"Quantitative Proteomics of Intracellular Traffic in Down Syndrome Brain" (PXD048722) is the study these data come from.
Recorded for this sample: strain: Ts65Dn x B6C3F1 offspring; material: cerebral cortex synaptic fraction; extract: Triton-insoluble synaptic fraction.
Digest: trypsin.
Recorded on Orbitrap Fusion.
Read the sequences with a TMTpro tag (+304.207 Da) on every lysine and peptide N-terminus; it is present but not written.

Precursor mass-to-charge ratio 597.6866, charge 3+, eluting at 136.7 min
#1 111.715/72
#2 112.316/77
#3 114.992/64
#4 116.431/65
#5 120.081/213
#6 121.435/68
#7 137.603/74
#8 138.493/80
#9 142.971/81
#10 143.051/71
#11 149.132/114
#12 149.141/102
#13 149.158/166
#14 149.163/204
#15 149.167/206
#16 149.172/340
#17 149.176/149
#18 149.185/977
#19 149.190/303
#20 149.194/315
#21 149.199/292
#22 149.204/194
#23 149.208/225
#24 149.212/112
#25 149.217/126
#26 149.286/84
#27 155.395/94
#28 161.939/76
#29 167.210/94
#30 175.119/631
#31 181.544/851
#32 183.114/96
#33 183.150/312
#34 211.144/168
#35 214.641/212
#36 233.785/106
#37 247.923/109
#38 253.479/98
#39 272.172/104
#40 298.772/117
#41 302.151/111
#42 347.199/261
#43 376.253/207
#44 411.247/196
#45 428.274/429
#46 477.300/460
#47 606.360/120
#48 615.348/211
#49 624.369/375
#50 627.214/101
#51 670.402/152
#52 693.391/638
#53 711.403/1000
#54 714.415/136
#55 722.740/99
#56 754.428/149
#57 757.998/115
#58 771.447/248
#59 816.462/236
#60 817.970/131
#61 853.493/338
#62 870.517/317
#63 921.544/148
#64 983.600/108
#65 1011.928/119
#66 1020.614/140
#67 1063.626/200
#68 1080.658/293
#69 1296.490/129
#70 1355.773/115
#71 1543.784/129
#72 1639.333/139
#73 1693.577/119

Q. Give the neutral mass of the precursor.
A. (m/z − 1.00728) × 3 = 1790.038 Da.

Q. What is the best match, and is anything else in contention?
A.
1) ATFSPIVTLEPRR (prob. 0.99)

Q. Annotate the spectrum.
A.
  120.081 immonium F
  175.119 y1
  183.150 internal PI-CO
  211.144 internal PI
  214.641 y3++
  376.253 b1
  411.247 y3-NH3
  428.274 y3
  477.300 b2
  606.360 b3-H2O
  624.369 b3
  670.402 y5
  693.391 b4-H2O
  711.403 b4
  754.428 y6-NH3
  771.447 y6
  853.493 y7-NH3
  870.517 y7
  921.544 b6
  983.600 y8
  1020.614 b7
  1063.626 y9-NH3
  1080.658 y9

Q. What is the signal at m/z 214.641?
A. At m/z 214.641: y3++, corresponding to the last 3 residues (PRR), charge 2+.

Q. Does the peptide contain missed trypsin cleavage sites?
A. Missed cleavages: 1; C-terminal to R12.